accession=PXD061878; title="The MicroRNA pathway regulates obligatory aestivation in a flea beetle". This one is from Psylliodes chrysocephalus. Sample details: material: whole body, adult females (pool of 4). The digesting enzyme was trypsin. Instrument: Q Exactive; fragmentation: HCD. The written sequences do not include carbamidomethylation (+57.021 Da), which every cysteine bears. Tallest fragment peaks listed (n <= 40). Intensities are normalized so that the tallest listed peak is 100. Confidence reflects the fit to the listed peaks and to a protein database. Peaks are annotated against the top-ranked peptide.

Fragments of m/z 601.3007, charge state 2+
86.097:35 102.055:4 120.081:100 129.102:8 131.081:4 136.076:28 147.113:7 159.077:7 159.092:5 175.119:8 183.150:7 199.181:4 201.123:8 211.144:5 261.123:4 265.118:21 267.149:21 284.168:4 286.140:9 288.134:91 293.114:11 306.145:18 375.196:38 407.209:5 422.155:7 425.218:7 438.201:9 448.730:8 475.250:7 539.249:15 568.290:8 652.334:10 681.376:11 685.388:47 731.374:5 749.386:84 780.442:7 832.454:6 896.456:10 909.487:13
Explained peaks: 147.11 is y1 +K, 438.20 is y4 +GM(ox)S, 539.25 is y5 +T, 652.33 is y6 +L, 749.39 is y7 +P, 375.20 is y7(2+), 896.46 is y8 +F, 448.73 is y8(2+), 159.08 is b2 +GT, 306.15 is b3 +F, 129.10 is y1-H2O, 475.25 is y5-CH4SO, 261.12 is y5-H2O(2+), 685.39 is y7-CH4SO, 731.37 is y7-H2O, 832.45 is y8-CH4SO, 288.13 is b3-H2O, 131.08 is a2, 183.15 is int(PL-CO), 211.14 is int(PL), 86.10 is Imm-L/I, 120.08 is Imm-F
Candidates, best first: {"GTFFPLTGM(ox)SK": "99%"}
Molecular formula: C55H84N12O16S; Calculated mass: 1200.5849 Da; Mass error: +1.6 ppm; Bonds covered: 7 of 10; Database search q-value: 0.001; Source protein: arginine kinase (PSYICH_LOCUS4145, A0A9P0CNS8); Location: 165-175; Taxon: Psylliodes chrysocephalus; Residues whose order the peaks leave open: G1-T2, G8-S10